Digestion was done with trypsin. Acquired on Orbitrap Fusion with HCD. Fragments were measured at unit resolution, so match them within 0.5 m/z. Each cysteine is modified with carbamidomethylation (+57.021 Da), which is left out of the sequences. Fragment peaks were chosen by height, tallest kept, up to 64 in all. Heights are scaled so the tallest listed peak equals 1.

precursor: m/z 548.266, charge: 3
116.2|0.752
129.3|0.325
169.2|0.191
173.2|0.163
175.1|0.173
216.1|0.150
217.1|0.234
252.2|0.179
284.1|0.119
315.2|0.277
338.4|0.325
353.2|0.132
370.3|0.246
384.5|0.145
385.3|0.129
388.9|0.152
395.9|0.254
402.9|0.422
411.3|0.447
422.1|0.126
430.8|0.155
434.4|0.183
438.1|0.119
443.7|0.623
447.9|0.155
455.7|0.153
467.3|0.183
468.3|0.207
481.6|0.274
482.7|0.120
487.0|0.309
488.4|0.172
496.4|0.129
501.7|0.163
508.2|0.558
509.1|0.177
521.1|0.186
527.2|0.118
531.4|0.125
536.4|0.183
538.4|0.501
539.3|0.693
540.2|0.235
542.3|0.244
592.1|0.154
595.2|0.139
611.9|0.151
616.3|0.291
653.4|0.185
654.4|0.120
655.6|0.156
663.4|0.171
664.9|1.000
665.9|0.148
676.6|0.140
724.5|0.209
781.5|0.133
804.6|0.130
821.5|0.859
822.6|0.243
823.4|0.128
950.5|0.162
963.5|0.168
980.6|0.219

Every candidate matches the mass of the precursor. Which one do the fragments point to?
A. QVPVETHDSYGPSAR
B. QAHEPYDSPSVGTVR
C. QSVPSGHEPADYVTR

Option C.

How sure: secure, 99%
Explained peaks:
* 175.1 = y1
* 216.1 = b2
* 315.2 = b3
* 338.4 = b7-H2O^2
* 411.3 = y7^2
* 443.7 = y12^3
* 487.0 = b10-H2O^2
* 538.4 = y4
* 539.3 = b6-NH3
* 540.2 = b6-NH3 isotope
* 616.3 = y11^2
* 653.4 = y5
* 664.9 = y12^2
* 724.5 = y6
* 821.5 = y7
* 822.6 = y7 isotope
* 950.5 = y8